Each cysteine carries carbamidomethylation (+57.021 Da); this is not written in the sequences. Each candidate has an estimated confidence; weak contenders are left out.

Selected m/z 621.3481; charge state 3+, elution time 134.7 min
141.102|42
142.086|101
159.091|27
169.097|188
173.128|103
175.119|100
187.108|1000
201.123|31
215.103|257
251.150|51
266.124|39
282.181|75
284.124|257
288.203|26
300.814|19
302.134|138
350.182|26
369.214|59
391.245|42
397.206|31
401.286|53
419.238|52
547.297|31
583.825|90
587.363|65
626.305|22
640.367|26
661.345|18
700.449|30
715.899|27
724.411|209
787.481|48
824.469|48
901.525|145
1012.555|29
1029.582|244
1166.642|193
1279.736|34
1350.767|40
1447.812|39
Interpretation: DVSLPALHQNSLWLLR, 0.99
Mods: none
Elemental formula: C85H136N24O23
Calculated monoisotopic mass: 1861.0210 Da
Mass error: +0.8 ppm
Bond coverage: 14 of 15
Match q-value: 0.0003
Residues the ladder does not order: D1-V2
Annotated peaks:
ion	m/z
PA-CO internal	141.102
imm W	159.091
PA internal	169.097
SL-CO internal	173.128
y1	175.119
a2	187.108
SL internal	201.123
b2	215.103
LH internal	251.150
HQ internal	266.124
LPA internal	282.181
b3-H2O	284.124
y2	288.203
b3	302.134
SLPA internal	369.214
b4-H2O	397.206
y3	401.286
PALH internal	419.238
PALHQ internal	547.297
y9 2+	583.825
y4	587.363
y10 2+	640.367
PALHQN internal	661.345
y5	700.449
y12-NH3 2+	715.899
y12 2+	724.411
y6	787.481
y14 2+	824.469
y7	901.525
y8-NH3	1012.555
y8	1029.582
y9	1166.642
y10	1279.736
y11	1350.767
y12	1447.812

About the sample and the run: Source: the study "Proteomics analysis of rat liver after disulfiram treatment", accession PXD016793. The sample material stems from Rattus norvegicus. Conditions of this sample: strain: Sprague-Dawley; material: liver; treatment: disulfiram; dose: 100 mg/kg body weight; medium: standard diet; time: 12 weeks. The peptides come from proteins digested with trypsin. For these measurements the instrument was Q Exactive and fragmentation was done by HCD.